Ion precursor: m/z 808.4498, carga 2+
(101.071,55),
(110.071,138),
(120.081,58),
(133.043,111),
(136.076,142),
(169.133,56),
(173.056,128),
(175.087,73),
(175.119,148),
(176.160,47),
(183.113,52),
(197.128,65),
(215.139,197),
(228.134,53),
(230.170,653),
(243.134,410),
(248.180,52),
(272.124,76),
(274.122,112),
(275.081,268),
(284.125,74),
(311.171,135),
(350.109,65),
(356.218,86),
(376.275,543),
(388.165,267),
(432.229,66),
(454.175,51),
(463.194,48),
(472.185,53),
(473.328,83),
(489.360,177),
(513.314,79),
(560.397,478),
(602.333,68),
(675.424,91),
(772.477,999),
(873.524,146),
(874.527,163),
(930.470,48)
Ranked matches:
  LEIC[+57.0215]NLTPDALK[+229.1629]: near certain, 99%
PTMs: carbamidomethylation on C4 and a TMT 6/10/11-plex tag on K12 | Elemental formula: C68[13C]4H123N16[15N]O22S | Cleavages seen: 8 of 11 | Species: Homo sapiens | Order not fixed by the main ion series: L1-E2, C4-L6
Fragment ions:
Imm-C(cam) 133.043
a2 215.139
internal NL 228.134
intact tag 230.170
b2 243.134
internal IC[+57.0215] 274.122
internal C[+57.0215]N 275.081
internal PDA 284.125
b3 356.218
y1 376.275
internal IC[+57.0215]N 388.165
y2 489.360
y3 560.397
y4 675.424
y5 772.477
y6 873.524
y6+i 874.527

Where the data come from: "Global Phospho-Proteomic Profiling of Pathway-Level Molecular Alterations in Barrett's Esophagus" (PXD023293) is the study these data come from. Sample origin: Homo sapiens. Conditions of this sample: material: esophageal biopsy; multiplexed: Barrett's esophagus, paired adjacent normal and non-Barrett's control biopsies. Digestion enzyme: trypsin. Instrument of acquisition: Q Exactive HF-X. Charge deconvolution was applied to those fragments whose charge was readable.